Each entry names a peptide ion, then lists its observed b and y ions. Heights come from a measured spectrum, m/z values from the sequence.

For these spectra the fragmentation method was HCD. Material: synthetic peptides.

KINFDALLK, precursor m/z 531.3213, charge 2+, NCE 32
147.113 28 y1
242.186 4 b2
260.197 25 y2
356.229 10 b3
373.281 6 y3
444.318 18 y4
559.345 12 y5
618.325 4 b5
689.362 10 b6
706.413 100 y6
802.446 17 b7
915.530 4 b8

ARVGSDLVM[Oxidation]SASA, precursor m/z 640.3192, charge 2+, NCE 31
177.087 44 y2
228.146 3 b2
248.124 5 y3
327.214 2 b3
335.156 4 y4
350.193 5 b7(2+)
399.727 18 b8(2+)
471.267 3 b5
473.245 34 b9(2+)
482.192 7 y5
516.761 16 b10(2+)
552.279 3 b11(2+)
586.294 20 b6
595.795 8 b12(2+)
699.378 41 b7
798.447 100 b8
945.482 31 b9
1032.514 11 b10
1103.551 24 b11

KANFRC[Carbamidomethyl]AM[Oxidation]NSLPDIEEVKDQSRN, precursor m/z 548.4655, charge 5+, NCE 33
133.061 50 y1
200.139 4 b2
289.162 2 y2
310.143 1 y5(2+)
368.848 2 y9(3+)
370.504 2 b9(3+)
374.191 12 y6(2+)
376.194 9 y3
389.195 2 b6(2+)
399.515 26 b10(3+)
423.725 15 y7(2+)
424.713 18 b7(2+)
437.210 2 b11(3+)
477.235 52 y12(3+)
488.246 14 y8(2+)
498.231 22 b8(2+)
504.252 26 y4
552.768 34 y9(2+)
555.253 48 b9(2+)
598.769 65 b10(2+)
609.310 39 y10(2+)
619.279 32 y5
655.311 21 b11(2+)
666.823 32 y11(2+)
707.347 9 b18(3+)
715.350 100 y12(2+)
747.374 30 y6
846.443 14 y7
975.485 11 y8
1104.528 8 y9

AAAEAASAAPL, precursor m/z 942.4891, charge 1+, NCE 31
143.081 8 b2
214.119 19 b3
229.155 41 y2
300.192 6 y3
343.161 57 b4
414.198 75 b5
485.235 57 b6
572.267 76 b7
643.305 100 b8
714.342 32 b9

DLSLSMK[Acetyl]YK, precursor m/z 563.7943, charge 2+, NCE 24
147.113 3 y1
229.118 41 b2
310.176 5 y2
316.150 22 b3
406.223 2 y6(2+)
429.234 2 b4
449.739 6 y7(2+)
480.282 7 y3
506.281 1 y8(2+)
516.266 3 b5
611.322 15 y4
698.354 70 y5
811.438 30 y6
898.470 100 y7